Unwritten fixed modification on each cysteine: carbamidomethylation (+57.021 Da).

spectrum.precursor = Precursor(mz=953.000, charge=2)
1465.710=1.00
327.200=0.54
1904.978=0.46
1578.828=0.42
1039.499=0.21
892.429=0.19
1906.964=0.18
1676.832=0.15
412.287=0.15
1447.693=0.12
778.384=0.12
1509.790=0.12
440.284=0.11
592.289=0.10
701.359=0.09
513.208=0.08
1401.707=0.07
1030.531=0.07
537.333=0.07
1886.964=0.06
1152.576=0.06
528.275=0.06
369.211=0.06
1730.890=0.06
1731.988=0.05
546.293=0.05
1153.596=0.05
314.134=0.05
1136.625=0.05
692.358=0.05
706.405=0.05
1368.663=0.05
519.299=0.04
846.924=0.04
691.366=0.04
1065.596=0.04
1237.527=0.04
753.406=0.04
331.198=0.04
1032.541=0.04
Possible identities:
1. VLNLPTDLFNSVM(+15.99)NVGR (99%)
Elemental formula: C83H137N23O26S
Calculated mass: 1903.9826 Da
Matched intensity: 63%
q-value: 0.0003
Measured neutral mass: 1903.985 Da
Stretches of unproven order: V1-L2, T6-D7, M13-G16
Explained peaks:
1465.710=1.00 "y13+"
327.200=0.54 "b3+"
1904.978=0.46 "parent+"
1578.828=0.42 "?"
1039.499=0.21 "y9+"
892.429=0.19 "y8+"
1906.964=0.18 "?"
1676.832=0.15 "?"
412.287=0.15 "?"
1447.693=0.12 "y13-H2O+"
778.384=0.12 "y7+"
1509.790=0.12 "?"
440.284=0.11 "b4+"
592.289=0.10 "y5+"
701.359=0.09 "?"
513.208=0.08 "?"
1401.707=0.07 "y13-CH4SO+"
1030.531=0.07 "?"
537.333=0.07 "b5+"
1886.964=0.06 "?"
1152.576=0.06 "y10+"
528.275=0.06 "?"
369.211=0.06 "?"
1730.890=0.06 "b16+"
1731.988=0.05 "?"
546.293=0.05 "?"
1153.596=0.05 "?"
314.134=0.05 "PTD internal"
1136.625=0.05 "?"
692.358=0.05 "?"
706.405=0.05 "?"
1368.663=0.05 "y12+"
519.299=0.04 "?"
846.924=0.04 "y15++"
691.366=0.04 "y6+"
1065.596=0.04 "?"
1237.527=0.04 "?"
753.406=0.04 "b7+"
331.198=0.04 "?"
1032.541=0.04 "?"

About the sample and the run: This sample is of Mus musculus origin. Recorded for this sample: material: sperm from caudal epididymis; time: 8 weeks old; multiplexed genotypes: Tmem232 knockout and wild type. Proteolysis: trypsin. Note that the instrument was timsTOF Pro. Fragment m/z values are singly charged equivalents where a charge could be assigned, and as recorded otherwise.